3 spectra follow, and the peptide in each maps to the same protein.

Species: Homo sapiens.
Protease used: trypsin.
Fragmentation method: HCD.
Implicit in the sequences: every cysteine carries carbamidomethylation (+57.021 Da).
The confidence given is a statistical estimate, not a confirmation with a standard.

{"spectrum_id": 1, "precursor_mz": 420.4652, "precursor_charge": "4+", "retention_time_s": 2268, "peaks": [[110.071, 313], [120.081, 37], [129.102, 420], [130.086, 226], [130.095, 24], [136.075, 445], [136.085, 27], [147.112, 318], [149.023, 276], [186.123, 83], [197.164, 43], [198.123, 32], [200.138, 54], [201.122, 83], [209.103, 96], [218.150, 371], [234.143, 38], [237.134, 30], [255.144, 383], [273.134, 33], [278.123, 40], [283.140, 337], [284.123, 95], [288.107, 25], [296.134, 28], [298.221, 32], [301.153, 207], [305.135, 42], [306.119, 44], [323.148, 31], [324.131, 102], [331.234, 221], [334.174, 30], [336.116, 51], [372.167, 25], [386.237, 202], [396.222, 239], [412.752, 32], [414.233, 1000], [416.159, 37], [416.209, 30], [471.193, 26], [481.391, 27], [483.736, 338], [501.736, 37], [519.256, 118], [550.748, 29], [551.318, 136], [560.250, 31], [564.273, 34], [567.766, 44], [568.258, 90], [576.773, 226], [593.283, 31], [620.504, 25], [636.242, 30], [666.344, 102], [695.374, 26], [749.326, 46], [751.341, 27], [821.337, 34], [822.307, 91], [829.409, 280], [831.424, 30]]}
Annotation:
* 147.112 = y(1) +K
* 218.150 = y(2) +A
* 331.234 = y(3) +L
* 551.318 = y(5) +GY
* 666.344 = y(6) +D
* 829.409 = y(7) +Y
* 483.736 = y(8) 2+ +H
* 519.256 = y(9) 2+ +A
* 576.773 = y(10) 2+ +N[+0.9840]
* 186.123 = b(2) +KG
* 301.153 = b(3) +D
* 414.233 = b(4) +L
* 593.283 = b(11) 2+
* 129.102 = y(1)-H2O
* 130.086 = y(1)-NH3
* 200.138 = y(2)-H2O
* 201.122 = y(2)-NH3
* 567.766 = y(10)-H2O 2+
* 568.258 = y(10)-NH3 2+
* 283.140 = b(3)-H2O
* 284.123 = b(3)-NH3
* 396.222 = b(4)-H2O
* 695.374 = b(7)-H2O
* 386.237 = a(4)
* 416.209 = precursor-NH3 4+
* 209.103 = internal-AH
* 324.131 = internal-N[+0.9840]AH
* 334.174 = internal-GYL
* 336.116 = internal-YDG
* 372.167 = internal-AHY
* 416.159 = internal-HYD
* 110.071 = imm. H
* 136.075 = imm. Y
Shortlist:
1. KGDLLN[+0.9840]AHYDGYLAK: 0.99

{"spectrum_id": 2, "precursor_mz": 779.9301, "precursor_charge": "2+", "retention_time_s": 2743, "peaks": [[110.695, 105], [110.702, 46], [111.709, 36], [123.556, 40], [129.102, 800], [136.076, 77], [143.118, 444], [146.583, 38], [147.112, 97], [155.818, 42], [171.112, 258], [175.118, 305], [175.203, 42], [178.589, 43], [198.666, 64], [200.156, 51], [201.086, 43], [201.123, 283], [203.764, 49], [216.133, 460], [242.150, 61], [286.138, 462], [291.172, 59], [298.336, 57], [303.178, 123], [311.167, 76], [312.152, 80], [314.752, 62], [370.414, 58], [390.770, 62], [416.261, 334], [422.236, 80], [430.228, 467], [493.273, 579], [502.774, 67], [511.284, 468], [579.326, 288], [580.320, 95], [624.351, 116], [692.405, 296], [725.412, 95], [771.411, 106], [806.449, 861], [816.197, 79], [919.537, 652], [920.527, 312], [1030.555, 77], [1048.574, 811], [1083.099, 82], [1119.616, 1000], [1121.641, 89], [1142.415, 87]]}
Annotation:
* 175.118 = y(1) +R
* 303.178 = y(2) +Q
* 416.261 = y(3) +L
* 579.326 = y(4) +Y
* 692.405 = y(5) +L
* 806.449 = y(6) +N
* 919.537 = y(7) +I
* 1048.574 = y(8) +E
* 1119.616 = y(9) +A
* 624.351 = y(10) 2+ +K
* 312.152 = b(3) +[-17.0265]-QLS
* 511.284 = b(5) +KA
* 1030.555 = y(8)-H2O
* 422.236 = b(4)-H2O
* 493.273 = b(5)-H2O
* 771.411 = precursor-NH3 2+
* 201.086 = internal-AE
* 201.123 = internal-LS
* 216.133 = internal-SK
* 242.150 = internal-LQ
* 136.076 = imm. Y
Shortlist:
1. [-17.0265]-QLSKAEINLYLQR: 0.99

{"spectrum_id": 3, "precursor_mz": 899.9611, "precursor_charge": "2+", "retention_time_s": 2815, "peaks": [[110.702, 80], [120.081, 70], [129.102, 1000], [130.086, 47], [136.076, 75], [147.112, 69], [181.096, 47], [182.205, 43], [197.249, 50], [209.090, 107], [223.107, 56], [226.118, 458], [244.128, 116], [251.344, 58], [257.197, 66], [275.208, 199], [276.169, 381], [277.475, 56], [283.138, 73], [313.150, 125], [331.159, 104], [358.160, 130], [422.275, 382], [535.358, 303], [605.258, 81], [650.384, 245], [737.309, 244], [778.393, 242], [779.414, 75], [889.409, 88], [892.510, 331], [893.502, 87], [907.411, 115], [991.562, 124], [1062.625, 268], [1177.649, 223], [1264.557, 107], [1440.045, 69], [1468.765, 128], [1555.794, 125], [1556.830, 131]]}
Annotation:
* 147.112 = y(1) +K
* 275.208 = y(2) +K
* 422.275 = y(3) +F
* 535.358 = y(4) +I
* 650.384 = y(5) +D
* 892.510 = y(7) +LE
* 1062.625 = y(9) +AV
* 1177.649 = y(10) +D
* 1468.765 = y(12) +YQ
* 1555.794 = y(13) +S
* 778.393 = y(13) 2+
* 244.128 = b(2) +DK
* 331.159 = b(3) +S
* 737.309 = b(6) +YQD
* 907.411 = b(8) +AV
* 1264.557 = b(11) +LED
* 129.102 = y(1)-H2O
* 130.086 = y(1)-NH3
* 257.197 = y(2)-H2O
* 226.118 = b(2)-H2O
* 313.150 = b(3)-H2O
* 605.258 = b(5)-NH3
* 889.409 = b(8)-H2O
* 276.169 = internal-FK
* 358.160 = internal-LED
* 120.081 = imm. F
* 136.076 = imm. Y
Shortlist:
1. DKSYQDAVLEDIFKK: 0.99

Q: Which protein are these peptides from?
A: Peptidyl-prolyl cis-trans isomerase FKBP7 (FKBP7, Q9Y680).

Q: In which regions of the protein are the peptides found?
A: KGDLLNAHYDGYLAK (52-66), QLSKAEINLYLQR (164-176), DKSYQDAVLEDIFKK (186-200).

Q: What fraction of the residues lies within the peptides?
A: 43 of 222 amino acid residues (19%).